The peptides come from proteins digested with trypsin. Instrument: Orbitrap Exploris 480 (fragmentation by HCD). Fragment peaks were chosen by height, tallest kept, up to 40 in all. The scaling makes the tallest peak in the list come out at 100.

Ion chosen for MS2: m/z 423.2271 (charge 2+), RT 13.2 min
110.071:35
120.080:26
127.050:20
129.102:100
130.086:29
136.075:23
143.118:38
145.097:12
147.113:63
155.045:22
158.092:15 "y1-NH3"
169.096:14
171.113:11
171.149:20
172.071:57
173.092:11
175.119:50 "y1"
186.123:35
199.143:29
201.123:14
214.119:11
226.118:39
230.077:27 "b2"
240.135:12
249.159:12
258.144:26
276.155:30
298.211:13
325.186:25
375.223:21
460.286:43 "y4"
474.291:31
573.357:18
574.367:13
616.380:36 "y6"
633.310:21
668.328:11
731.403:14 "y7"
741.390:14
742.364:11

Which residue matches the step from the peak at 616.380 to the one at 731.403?
The spacing of 115.023 matches aspartate (D), whose residue mass is 115.027.

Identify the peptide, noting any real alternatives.
NDGVTIAR (0.98)